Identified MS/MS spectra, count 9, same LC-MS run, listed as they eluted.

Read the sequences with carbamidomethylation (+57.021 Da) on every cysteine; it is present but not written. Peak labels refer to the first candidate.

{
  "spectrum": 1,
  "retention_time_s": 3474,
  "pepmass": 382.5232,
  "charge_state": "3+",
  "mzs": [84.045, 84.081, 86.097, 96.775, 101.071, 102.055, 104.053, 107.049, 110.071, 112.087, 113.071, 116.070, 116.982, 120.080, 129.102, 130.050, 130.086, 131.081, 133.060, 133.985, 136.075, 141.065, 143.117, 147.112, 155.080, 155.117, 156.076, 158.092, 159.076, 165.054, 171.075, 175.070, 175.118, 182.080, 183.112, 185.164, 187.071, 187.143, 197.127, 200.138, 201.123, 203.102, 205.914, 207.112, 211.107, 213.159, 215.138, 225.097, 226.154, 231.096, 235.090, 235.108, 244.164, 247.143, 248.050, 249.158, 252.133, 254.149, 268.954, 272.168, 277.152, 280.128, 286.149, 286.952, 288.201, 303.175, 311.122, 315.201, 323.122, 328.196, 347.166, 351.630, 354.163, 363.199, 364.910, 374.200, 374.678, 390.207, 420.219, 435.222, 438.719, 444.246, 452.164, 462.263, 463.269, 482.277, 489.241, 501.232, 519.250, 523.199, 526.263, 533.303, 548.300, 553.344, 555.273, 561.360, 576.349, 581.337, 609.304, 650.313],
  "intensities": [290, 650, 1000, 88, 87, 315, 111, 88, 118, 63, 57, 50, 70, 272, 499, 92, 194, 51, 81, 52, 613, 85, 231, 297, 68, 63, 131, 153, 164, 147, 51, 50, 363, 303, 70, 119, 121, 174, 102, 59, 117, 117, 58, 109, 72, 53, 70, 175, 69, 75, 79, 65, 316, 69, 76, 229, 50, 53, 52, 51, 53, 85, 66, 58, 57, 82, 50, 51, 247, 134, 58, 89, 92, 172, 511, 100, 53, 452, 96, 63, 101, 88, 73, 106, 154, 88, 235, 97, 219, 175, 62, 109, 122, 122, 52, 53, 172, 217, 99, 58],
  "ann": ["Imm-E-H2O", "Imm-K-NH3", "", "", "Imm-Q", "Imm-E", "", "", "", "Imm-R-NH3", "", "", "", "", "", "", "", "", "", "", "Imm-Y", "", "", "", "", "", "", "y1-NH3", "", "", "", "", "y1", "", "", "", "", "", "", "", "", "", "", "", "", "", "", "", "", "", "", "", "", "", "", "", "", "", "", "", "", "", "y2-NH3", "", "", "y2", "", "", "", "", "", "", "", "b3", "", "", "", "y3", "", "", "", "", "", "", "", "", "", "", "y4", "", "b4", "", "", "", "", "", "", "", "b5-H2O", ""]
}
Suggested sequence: KYAYTESQR [99%]
Modified residues: none | Error: -3.1 ppm | Share of listed intensity explained: 25% | Backbone bonds with an ion: 6 of 8

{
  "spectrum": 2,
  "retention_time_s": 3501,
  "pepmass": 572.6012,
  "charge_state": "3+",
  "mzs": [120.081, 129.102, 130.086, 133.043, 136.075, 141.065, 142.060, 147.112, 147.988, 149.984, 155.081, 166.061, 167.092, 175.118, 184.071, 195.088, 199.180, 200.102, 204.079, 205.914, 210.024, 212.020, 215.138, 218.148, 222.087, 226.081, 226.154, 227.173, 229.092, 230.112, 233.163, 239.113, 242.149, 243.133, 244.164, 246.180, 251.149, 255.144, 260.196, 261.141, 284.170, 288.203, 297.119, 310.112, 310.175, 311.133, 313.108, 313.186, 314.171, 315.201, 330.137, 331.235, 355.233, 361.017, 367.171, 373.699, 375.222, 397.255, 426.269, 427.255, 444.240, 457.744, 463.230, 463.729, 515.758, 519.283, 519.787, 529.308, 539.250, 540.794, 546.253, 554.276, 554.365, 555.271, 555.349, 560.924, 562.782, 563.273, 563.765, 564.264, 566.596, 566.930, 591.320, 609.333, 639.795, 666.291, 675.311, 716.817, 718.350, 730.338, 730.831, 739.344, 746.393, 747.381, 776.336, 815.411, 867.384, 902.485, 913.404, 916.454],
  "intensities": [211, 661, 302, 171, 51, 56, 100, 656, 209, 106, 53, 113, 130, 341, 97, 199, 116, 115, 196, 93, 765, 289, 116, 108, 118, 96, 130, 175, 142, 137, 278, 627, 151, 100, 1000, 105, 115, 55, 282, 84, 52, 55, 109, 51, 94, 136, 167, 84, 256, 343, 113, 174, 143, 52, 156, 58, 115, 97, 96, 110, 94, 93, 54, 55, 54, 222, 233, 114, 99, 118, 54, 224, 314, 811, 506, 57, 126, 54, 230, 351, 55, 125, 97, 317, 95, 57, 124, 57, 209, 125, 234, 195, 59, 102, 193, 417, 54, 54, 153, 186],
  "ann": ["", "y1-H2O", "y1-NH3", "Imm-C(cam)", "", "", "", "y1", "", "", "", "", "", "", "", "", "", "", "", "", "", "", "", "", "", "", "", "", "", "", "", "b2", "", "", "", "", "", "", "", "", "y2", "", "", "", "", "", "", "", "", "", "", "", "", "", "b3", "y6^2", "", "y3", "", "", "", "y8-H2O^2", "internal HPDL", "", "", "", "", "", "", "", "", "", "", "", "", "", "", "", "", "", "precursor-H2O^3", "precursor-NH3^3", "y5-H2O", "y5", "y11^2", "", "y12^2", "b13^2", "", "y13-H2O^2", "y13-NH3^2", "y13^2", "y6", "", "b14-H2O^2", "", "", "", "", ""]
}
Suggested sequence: THQAACDSVHPDLHK [99%]
Modified residues: only the fixed ones | Error: -1.6 ppm | Share of listed intensity explained: 25% | Backbone bonds with an ion: 8 of 14

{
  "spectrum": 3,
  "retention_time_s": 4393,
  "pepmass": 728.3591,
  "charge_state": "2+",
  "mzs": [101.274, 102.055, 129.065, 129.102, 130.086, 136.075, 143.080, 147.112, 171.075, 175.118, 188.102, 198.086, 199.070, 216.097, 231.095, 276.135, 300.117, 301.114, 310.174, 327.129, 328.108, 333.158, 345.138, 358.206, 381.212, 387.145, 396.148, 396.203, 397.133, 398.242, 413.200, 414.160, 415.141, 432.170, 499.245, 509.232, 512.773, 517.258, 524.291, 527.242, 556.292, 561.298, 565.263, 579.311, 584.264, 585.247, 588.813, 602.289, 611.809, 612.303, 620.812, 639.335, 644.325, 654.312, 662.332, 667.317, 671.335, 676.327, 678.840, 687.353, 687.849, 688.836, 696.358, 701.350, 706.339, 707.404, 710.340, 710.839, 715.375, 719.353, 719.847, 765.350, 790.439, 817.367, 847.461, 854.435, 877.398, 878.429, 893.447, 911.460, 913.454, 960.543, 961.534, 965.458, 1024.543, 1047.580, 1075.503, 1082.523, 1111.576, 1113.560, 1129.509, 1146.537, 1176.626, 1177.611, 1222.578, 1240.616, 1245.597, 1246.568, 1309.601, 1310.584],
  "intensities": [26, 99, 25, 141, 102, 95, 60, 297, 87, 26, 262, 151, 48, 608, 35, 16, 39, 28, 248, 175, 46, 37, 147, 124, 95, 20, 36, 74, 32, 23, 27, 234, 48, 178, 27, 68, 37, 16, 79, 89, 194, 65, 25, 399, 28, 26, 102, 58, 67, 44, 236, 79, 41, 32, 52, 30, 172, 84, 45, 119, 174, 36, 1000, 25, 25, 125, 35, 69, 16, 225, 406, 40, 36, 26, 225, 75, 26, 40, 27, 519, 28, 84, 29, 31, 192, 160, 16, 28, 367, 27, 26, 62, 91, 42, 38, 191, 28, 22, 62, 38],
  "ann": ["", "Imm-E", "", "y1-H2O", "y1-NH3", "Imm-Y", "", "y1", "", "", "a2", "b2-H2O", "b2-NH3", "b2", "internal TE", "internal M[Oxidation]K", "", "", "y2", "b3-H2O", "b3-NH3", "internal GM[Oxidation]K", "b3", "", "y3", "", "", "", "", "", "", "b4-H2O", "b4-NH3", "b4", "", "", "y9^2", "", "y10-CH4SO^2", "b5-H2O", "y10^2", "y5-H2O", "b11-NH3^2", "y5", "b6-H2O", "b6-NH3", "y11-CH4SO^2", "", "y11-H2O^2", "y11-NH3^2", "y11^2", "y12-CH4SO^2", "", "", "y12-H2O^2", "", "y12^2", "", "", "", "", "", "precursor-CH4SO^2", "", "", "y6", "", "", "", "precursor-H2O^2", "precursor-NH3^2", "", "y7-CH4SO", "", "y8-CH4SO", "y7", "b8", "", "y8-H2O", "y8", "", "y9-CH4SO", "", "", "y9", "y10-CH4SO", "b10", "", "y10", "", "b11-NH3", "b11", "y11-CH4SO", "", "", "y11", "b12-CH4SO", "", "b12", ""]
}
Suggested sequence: NTESLGM[Oxidation]KPTAYK [99%]
Modified residues: oxidation on M7 | Error: -2.7 ppm | Share of listed intensity explained: 82% | Backbone bonds with an ion: 11 of 12

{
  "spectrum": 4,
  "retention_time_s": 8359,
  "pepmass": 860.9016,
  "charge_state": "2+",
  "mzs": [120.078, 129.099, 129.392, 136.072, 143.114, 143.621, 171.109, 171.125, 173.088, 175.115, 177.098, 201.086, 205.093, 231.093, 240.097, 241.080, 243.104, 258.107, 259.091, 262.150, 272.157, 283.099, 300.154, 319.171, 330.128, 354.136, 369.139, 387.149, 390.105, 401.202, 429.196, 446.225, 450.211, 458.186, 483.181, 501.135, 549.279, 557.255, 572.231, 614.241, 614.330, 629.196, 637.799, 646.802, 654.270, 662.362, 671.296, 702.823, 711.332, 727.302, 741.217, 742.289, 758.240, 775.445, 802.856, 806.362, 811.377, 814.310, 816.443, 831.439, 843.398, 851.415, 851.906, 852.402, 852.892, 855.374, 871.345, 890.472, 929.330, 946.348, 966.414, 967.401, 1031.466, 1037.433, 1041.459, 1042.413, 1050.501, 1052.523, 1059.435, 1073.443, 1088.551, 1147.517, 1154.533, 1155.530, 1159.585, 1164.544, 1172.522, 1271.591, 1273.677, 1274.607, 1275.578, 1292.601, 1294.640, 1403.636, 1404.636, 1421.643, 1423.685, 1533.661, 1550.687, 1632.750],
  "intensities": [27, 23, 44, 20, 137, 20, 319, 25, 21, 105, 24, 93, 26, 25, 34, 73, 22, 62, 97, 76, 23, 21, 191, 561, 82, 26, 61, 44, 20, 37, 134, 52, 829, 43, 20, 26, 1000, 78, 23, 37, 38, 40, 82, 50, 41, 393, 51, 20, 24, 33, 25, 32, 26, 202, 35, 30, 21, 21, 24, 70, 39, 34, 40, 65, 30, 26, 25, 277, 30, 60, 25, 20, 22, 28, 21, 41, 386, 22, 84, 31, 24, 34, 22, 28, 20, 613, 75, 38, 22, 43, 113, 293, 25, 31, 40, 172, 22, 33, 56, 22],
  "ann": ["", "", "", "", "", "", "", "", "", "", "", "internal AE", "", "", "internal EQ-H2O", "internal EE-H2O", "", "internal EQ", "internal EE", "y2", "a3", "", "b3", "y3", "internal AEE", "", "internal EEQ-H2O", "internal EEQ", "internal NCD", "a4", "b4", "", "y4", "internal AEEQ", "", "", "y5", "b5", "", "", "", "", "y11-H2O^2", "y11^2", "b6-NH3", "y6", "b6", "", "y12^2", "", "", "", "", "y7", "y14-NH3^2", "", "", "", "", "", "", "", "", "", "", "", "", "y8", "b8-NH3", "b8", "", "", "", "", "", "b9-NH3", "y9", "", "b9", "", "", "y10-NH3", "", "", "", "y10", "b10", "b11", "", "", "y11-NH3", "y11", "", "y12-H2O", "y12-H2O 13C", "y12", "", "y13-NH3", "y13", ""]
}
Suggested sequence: VAEEQNCDLIVMGSR [99%]
Modified residues: only the fixed ones | Error: -2.0 ppm | Share of listed intensity explained: 77% | Backbone bonds with an ion: 12 of 14

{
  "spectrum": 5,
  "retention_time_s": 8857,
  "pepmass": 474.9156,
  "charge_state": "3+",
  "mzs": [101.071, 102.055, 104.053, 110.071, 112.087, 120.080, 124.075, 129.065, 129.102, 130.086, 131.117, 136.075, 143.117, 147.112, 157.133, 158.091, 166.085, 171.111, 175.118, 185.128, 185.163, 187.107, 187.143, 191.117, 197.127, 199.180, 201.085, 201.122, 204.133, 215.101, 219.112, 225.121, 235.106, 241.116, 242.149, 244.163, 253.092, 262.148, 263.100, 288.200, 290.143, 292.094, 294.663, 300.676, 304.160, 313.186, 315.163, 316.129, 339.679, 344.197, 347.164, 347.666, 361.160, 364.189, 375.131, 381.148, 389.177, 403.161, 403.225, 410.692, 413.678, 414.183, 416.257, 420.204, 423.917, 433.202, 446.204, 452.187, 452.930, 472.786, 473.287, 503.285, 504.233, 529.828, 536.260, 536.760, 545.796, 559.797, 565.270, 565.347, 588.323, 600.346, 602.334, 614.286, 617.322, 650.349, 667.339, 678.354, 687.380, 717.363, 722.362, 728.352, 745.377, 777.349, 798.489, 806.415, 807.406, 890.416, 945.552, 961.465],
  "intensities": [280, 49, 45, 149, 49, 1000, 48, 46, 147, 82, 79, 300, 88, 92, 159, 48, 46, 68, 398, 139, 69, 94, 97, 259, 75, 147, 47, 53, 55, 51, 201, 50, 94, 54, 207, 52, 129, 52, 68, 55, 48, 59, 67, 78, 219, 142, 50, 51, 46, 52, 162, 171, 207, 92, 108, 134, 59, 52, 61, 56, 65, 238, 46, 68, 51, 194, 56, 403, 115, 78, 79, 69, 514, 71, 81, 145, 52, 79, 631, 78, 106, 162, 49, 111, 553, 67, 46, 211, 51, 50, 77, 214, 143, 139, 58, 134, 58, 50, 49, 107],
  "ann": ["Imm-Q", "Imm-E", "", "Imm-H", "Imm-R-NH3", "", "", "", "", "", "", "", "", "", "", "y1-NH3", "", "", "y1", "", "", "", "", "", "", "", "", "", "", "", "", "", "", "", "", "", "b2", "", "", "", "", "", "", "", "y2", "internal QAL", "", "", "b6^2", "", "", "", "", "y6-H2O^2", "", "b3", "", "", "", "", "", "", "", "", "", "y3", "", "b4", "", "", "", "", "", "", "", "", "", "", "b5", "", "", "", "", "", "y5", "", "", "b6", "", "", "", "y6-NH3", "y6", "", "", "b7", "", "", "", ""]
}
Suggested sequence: DHQALLQLAEER [99%]
Modified residues: none | Error: -0.9 ppm | Share of listed intensity explained: 33% | Backbone bonds with an ion: 9 of 11

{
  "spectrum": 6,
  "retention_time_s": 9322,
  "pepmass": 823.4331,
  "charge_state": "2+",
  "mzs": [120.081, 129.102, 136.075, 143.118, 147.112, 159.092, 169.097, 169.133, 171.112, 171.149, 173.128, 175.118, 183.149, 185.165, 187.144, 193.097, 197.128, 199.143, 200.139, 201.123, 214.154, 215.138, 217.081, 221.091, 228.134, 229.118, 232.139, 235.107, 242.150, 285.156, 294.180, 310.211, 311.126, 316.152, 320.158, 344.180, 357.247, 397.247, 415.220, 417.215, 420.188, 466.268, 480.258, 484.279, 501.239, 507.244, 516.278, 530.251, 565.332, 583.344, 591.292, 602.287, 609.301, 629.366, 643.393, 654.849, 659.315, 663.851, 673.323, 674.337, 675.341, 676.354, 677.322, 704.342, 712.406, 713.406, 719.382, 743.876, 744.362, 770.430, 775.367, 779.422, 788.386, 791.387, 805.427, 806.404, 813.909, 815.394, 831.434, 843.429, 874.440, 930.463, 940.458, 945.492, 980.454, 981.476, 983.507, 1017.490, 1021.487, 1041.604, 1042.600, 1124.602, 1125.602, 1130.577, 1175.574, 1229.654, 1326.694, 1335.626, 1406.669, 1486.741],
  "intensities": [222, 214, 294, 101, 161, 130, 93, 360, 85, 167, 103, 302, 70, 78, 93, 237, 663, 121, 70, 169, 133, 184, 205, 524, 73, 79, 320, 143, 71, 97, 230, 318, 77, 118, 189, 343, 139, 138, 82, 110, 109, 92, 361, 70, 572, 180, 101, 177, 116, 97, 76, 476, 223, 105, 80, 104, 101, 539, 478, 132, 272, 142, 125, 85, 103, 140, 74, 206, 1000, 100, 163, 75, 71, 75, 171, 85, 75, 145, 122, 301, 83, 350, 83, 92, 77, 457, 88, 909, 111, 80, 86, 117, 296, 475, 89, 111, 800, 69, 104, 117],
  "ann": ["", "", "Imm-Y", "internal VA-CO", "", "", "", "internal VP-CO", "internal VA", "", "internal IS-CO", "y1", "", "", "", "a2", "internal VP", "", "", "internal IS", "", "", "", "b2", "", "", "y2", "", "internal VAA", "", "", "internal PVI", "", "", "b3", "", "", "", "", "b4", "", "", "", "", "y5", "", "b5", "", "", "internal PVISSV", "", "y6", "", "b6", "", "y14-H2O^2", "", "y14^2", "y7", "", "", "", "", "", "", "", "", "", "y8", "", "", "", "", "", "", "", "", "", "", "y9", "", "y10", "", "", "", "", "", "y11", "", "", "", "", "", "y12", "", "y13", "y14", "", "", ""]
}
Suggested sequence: GYVPVISSVAATPGDGR [99%]
Modified residues: none | Error: +2.7 ppm | Share of listed intensity explained: 52% | Backbone bonds with an ion: 13 of 16

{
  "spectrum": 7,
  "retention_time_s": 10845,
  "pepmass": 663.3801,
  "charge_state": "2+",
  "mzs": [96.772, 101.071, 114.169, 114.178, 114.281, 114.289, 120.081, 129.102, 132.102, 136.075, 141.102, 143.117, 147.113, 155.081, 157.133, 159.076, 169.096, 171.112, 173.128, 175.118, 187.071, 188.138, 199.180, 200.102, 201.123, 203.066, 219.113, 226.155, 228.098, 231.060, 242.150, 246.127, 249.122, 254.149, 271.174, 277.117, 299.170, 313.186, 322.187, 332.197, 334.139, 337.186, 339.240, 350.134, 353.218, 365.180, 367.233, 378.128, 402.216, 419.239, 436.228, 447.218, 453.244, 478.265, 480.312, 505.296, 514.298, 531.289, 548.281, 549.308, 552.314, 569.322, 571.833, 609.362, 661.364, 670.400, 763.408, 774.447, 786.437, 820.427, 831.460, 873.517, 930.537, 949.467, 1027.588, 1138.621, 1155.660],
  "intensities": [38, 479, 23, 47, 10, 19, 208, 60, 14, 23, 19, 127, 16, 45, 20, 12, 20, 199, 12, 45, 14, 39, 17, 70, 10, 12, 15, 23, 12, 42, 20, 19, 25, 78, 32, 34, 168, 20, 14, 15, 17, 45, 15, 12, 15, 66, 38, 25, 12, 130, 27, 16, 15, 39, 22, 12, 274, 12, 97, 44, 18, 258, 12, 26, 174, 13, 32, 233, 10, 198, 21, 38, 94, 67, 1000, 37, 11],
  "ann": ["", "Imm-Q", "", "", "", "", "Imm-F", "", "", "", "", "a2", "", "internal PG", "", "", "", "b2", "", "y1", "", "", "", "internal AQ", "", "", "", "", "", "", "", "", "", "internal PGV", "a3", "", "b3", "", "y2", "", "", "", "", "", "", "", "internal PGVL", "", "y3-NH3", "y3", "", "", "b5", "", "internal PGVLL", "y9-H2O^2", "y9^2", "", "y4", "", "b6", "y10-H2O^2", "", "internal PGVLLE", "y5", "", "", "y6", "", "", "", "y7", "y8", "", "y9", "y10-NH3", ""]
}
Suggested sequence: VAQPGVLLEPFR [99%]
Modified residues: none | Error: -3.5 ppm | Share of listed intensity explained: 75% | Backbone bonds with an ion: 10 of 11

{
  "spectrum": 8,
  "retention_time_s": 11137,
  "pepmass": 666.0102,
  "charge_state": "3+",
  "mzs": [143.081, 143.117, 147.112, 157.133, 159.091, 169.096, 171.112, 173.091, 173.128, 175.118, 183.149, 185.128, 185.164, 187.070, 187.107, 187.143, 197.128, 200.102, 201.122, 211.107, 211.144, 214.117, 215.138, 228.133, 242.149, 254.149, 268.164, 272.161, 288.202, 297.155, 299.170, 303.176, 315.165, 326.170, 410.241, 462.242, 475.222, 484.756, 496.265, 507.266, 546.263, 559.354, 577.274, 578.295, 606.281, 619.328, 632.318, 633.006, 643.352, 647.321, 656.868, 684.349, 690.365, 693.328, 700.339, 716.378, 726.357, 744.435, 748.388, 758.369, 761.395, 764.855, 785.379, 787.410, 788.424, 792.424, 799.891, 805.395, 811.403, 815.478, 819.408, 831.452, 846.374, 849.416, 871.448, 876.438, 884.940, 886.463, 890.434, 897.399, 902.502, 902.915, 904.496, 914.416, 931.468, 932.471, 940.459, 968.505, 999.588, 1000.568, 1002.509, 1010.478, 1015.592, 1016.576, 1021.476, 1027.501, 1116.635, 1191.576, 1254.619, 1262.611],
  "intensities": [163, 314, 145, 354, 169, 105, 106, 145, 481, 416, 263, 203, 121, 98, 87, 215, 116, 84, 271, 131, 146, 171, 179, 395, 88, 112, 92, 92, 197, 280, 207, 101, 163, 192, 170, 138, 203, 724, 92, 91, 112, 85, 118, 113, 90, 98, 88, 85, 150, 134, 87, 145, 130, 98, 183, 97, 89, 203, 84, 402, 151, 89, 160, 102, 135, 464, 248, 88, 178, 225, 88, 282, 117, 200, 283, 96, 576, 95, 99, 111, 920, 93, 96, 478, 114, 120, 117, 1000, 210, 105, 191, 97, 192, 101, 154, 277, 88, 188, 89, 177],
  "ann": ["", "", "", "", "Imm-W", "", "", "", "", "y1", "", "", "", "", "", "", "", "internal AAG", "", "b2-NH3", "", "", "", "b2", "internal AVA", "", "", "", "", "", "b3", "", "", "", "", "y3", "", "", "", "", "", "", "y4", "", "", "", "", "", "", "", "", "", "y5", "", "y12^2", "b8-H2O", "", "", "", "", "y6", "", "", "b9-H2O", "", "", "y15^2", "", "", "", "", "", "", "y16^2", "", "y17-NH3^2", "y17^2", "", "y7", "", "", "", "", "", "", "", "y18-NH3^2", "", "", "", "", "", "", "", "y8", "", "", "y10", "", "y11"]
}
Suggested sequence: VQAVAAGHAGLMEAIDWTR [90%]
Modified residues: none | Error: +4.6 ppm | Share of listed intensity explained: 22% | Backbone bonds with an ion: 13 of 18
Probably mixed in: LKAENNDELPLDFTFTK [z=3] - y1 147.112, y6 758.369, b7 785.379, y7 871.448, b8 914.416, y8 968.505, b9 1027.501

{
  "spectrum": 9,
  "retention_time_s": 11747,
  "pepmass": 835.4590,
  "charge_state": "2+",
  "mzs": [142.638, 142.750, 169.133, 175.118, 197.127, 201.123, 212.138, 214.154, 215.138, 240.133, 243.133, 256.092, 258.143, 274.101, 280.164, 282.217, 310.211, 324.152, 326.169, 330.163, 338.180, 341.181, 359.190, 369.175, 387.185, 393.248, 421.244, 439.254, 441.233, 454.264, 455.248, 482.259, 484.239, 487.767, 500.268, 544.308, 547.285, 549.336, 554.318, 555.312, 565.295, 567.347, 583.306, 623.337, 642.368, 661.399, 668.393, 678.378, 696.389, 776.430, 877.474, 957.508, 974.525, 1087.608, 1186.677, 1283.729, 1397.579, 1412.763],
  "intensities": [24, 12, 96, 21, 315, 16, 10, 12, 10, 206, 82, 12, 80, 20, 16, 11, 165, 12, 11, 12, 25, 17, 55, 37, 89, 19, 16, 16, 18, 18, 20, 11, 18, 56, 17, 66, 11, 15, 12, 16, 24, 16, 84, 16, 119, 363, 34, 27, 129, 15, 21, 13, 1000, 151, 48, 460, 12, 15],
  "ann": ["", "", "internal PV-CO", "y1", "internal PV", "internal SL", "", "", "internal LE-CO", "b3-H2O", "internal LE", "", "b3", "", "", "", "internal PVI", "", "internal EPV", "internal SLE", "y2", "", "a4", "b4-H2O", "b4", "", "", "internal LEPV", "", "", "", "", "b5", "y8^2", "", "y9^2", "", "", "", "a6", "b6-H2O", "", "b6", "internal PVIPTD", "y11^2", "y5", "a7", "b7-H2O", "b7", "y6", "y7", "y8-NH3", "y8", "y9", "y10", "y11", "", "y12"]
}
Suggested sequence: GSLEPVIPTDPLIYR [99%]
Modified residues: none | Error: -3.1 ppm | Share of listed intensity explained: 92% | Backbone bonds with an ion: 10 of 14

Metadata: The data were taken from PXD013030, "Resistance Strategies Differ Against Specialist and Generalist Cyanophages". The sample: organism: Synechococcus; treatment: cyanophage infection. Peptides were produced with trypsin as the protease. MS instrument: Q Exactive | fragmentation: HCD.